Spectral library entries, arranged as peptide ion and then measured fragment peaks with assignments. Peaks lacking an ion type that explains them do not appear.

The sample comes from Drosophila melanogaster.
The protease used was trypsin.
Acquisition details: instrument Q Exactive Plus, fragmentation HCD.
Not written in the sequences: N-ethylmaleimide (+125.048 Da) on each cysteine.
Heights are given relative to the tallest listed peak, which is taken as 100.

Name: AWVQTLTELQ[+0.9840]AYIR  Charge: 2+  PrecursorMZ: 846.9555
136.076 5 immonium Y
159.092 11 immonium W
175.119 16 y1
212.103 5 int(QT-H2O)
215.139 5 int(TL)
228.135 15 int(VQ)
230.114 5 int(QT)
230.129 22 a2
258.124 100 b2
288.203 9 y2
311.172 6 int(VQT-H2O)
329.182 7 int(VQT)
357.192 17 b3
451.266 9 y3
522.304 15 y4
651.347 16 y5
659.855 8 y11-H2O++
764.430 18 y6
893.473 19 y7
994.521 57 y8
1107.606 28 y9
1208.654 51 y10
1318.704 8 y11-H2O
1319.695 10 y11-NH3
1336.713 38 y11
1435.781 16 y12
Certainty: 99%